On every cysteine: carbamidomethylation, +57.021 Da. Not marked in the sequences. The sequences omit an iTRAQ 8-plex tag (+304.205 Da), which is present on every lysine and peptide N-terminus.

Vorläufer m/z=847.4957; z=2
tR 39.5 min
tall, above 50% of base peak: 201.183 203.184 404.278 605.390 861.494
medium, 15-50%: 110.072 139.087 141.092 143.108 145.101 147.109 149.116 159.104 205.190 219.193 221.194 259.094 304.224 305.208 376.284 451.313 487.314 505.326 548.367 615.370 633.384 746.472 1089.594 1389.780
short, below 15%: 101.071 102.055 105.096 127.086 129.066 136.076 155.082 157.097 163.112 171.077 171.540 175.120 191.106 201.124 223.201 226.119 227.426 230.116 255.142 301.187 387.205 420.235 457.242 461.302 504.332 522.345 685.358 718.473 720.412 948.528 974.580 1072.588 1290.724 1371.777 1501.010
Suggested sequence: VTQLDLDGPK (confidence 99%)
PTMs: only the fixed ones
Theoretical neutral mass: 1692.9872 Da
Intensity explained: 38%
Bond coverage: 9 of 9
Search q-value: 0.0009
Observed mass: 1692.977 Da
What each peak is:
101.07: imm(Q)
376.28: a1
404.28: b1
451.31: y1
487.31: b2-H2O
505.33: b2
548.37: y2
605.39: y3
615.37: b3-H2O
633.38: b3
718.47: a4
720.41: y4
746.47: b4
861.49: b5
948.53: y6
974.58: b6
1072.59: b7-NH3
1089.59: b7
1290.72: y9

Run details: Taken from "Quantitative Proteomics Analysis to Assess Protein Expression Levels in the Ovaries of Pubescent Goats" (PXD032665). In terms of species, the sample is from Capra hircus. The sample: strain: Anhui white goat; material: ovary; itraq mix: prepubertal and pubertal ovaries. Digestion protease: trypsin. Mass spectrometer: Q Exactive HF.